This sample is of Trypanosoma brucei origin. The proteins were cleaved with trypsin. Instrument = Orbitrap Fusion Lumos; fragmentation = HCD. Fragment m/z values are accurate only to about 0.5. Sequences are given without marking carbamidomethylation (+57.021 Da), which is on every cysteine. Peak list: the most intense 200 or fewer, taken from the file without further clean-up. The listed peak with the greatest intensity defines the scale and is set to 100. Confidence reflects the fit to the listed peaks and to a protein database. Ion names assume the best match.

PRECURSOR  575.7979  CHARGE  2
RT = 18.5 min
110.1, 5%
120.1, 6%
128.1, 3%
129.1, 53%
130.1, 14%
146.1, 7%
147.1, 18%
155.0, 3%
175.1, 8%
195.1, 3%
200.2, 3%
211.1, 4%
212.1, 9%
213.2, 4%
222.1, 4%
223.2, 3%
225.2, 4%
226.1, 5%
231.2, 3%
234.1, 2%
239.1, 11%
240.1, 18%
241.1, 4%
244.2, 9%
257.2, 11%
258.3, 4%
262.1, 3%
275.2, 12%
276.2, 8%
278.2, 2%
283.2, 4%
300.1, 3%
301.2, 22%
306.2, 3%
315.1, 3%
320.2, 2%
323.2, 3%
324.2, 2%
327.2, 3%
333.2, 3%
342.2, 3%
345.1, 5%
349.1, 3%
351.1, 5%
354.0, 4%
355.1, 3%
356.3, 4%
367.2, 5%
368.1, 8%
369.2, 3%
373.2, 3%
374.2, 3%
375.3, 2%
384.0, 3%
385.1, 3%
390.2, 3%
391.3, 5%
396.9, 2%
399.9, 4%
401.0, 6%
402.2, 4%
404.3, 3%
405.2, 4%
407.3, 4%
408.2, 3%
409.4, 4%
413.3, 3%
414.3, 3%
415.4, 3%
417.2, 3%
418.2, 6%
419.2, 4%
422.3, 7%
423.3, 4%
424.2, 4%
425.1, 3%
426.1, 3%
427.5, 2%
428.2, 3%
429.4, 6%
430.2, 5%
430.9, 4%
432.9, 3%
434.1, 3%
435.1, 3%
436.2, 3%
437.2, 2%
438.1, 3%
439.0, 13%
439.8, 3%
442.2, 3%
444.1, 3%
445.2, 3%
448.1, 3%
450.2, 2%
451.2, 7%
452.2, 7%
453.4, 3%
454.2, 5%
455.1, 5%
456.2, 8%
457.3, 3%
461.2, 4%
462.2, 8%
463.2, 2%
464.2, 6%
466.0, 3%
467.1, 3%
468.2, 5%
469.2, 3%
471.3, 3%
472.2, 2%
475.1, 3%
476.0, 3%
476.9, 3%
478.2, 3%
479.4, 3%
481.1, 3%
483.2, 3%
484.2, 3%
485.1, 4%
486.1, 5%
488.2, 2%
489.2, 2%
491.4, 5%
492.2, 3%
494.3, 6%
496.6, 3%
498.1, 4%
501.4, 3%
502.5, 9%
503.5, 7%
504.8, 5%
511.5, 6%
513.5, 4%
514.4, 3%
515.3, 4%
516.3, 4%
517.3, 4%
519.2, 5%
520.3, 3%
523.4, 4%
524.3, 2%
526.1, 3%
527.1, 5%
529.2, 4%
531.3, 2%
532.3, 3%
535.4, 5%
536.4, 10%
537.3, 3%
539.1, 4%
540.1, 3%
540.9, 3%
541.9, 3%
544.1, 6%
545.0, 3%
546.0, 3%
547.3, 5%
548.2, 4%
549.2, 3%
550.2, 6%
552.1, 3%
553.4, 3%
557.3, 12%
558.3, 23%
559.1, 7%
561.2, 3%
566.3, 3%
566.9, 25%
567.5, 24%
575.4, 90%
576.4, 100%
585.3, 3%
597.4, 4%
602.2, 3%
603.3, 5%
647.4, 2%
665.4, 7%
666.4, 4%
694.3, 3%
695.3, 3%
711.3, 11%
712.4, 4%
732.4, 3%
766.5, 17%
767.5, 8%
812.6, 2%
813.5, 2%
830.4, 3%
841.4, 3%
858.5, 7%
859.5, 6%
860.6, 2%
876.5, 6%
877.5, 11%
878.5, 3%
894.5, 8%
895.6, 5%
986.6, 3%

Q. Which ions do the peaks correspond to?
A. 147.1: y1 | 275.2: y2 | 422.3: y3 | 536.4: y4 | 665.4: y5 | 766.5: y6 | 894.5: y7 | 257.2: b2 | 129.1: y1-H2O | 647.4: y5-H2O | 877.5: y7-NH3 | 240.1: b2-NH3 | 367.2: b3-H2O | 368.1: b3-NH3 | 468.2: b4-H2O | 711.3: b6-H2O | 858.5: b7-H2O | 986.6: b8-H2O | 566.9: precursor-H2O²⁺ | 120.1: Imm-F | 537.3: y4 13C | 666.4: y5 13C | 767.5: y6 13C | 878.5: y7-NH3 13C | 895.6: y7 13C

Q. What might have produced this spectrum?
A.
1) QQQTENFKK [firm, 99%]

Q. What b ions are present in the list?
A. b2.

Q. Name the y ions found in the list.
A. y1, y2, y3, y4, y5, y6 and y7.

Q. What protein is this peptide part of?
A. 60S ribosomal protein L7, putative (Tb07.43M14.130, Q57V35), residues 35 to 43 (shared; other genes: 1).

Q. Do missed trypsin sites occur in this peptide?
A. Number missed: 1, directly after K8.